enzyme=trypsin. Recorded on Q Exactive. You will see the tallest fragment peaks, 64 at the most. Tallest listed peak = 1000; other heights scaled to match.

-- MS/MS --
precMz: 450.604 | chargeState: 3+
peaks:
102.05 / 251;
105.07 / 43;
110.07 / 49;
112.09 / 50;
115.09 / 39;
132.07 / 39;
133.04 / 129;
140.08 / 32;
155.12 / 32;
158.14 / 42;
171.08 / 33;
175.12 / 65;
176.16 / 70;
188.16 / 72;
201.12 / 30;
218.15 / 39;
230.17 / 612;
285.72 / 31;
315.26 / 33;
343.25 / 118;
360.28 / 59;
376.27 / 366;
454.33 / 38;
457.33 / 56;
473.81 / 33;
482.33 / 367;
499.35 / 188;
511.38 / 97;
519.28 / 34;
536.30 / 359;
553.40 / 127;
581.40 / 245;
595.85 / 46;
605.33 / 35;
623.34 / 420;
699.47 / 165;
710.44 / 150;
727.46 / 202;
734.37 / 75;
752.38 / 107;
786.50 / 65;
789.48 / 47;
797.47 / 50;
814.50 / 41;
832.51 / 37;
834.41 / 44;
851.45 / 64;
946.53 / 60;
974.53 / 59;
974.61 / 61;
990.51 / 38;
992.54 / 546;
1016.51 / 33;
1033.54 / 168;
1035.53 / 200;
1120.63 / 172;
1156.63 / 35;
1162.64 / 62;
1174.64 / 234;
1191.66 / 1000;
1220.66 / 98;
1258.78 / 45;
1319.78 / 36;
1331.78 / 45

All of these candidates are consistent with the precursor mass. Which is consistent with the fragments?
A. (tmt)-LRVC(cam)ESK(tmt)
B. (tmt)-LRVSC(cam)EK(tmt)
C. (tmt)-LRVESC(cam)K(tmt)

Option C, (tmt)-LRVESC(cam)K(tmt).

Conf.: confident
Ion assignments: whole tag at 230.17 | y3+ at 623.34 | b2-NH3+ at 482.33 | y1+ at 376.27 | y2+ at 536.30 | imm. E at 102.05 | b3-NH3+ at 581.40 | b4+ at 727.46 | b2+ at 499.35 | a4+ at 699.47 | b4-NH3+ at 710.44 | imm. C(cam) at 133.04 | b1+ at 343.25 | y4+ at 752.38 | y4-H2O+ at 734.37 | a5+ at 786.50 | y5+ at 851.45 | a6+ at 946.53 | b6+ at 974.53 | imm. R-NH3 at 112.09 | b5-NH3+ at 797.47 | y5-NH3+ at 834.41 | b5+ at 814.50 | y6-NH3+ at 990.51 | y3-H2O+ at 605.33 | y2-NH3+ at 519.28 | a1+ at 315.26